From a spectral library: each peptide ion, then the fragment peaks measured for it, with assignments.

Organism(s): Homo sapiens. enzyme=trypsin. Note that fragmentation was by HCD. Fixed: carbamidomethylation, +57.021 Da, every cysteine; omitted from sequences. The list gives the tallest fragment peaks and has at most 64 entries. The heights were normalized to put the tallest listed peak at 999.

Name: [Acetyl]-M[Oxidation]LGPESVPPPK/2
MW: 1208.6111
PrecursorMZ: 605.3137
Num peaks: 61
100.270 35
101.071 46
102.055 49 E immonium
104.053 171 M immonium
111.854 41
111.931 34
120.661 37
129.102 141 y1-H2O
136.076 49
136.390 36
147.342 40
154.891 40
155.127 52
162.058 68 a1
175.968 37
180.981 56
185.127 42
190.053 999 b1
212.148 49
212.844 41
218.150 237
223.020 60
224.583 59
227.103 82 int(PE)
228.098 56
244.166 64 y2
253.602 40
275.143 35 a2
285.119 58
303.137 76 b2
333.177 47
341.219 145 y3
349.794 34
360.159 160 b3
376.117 55
378.035 63
387.150 49
397.208 154 int(LGPE)
425.737 195 y8++
429.005 41
438.271 888 y4
454.249 44 y9++
458.186 45
491.225 75
495.218 56
497.962 35
507.076 37
512.271 44
525.576 34
530.120 44
555.312 151
573.311 44 precursor-CH4SO++
624.371 47 y6
680.359 234
686.353 73
801.373 55
850.466 146 y8
852.477 42
907.488 284 y9
1020.568 209 y10
1103.435 41
Probability: 99%

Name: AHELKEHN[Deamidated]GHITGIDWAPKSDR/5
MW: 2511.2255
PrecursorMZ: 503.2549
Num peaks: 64
102.056 221 E immonium
110.072 233 H immonium
120.081 408
129.102 594
130.065 176
136.076 999
137.117 394
147.113 185
155.127 196
159.092 396 W immonium
169.134 238
175.119 147 y1
183.113 533
185.165 152
201.123 287
209.104 411 b2
211.109 167
215.139 237
217.137 311
232.664 165
245.133 119
265.118 241
293.114 112
301.667 263 y5++
329.181 191
338.146 134 b3
377.177 125 y3
381.240 194
430.225 174 y7++
446.759 179
487.736 108 y8++
489.248 132
493.304 139
518.257 402
527.246 293
551.943 155 b15+++
552.271 184
563.770 117
568.974 122
572.286 107
572.792 261 y10++
574.978 110
576.814 213
577.300 109
577.769 396 b10++
583.789 182
585.300 119 y5-NH3
602.326 587 y5
614.298 127
623.309 282 y11++
632.290 110
633.345 111
640.328 104
641.303 520
647.299 149
673.365 157 y6
676.874 278
682.343 226
740.907 121
761.340 155
761.471 528
845.410 134
892.535 109
925.392 149
Probability: 98%

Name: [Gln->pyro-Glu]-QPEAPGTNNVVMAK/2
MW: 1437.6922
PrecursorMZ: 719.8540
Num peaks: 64
102.055 308 E immonium
104.053 34 M immonium
129.102 36 y1-H2O
130.086 36 y1-NH3
136.076 381
146.063 23
147.113 114 y1
155.081 60 int(PG)
155.127 33
173.092 34 int(EA-CO)
181.097 76 a2
185.092 24
201.087 171 int(EA)
207.112 27
209.092 245 b2
218.150 134 y2
228.134 24
235.108 30
235.144 50
256.129 53 int(PGT)
278.113 236
286.167 25
310.139 125 a3
338.134 999 b3
349.190 177 y3
363.167 27
370.172 31 int(PGTN)
377.182 46
381.177 56 a4
391.161 24 b4-H2O
409.172 135 b4
448.259 84 y4
484.215 27 int(PGTNN)
506.766 153 y10-H2O++
515.771 847 y10++
547.328 23 y5
551.290 115 y11++
566.258 23
583.284 67 int(PGTNNV)
623.836 26
661.370 33 y6
682.353 70
710.849 20 precursor-H2O++
711.357 80
712.296 19
741.423 28
756.352 20
775.412 56 y7
812.406 24
813.401 58
876.458 43 y8
884.432 29
928.437 52
933.482 126 y9
967.523 21
991.447 38 b10
1012.525 80 y10-H2O
1022.555 28
1026.452 19
1030.535 894 y10
1042.463 54
1043.462 125
1142.530 51
1230.615 19 y12
Probability: 99%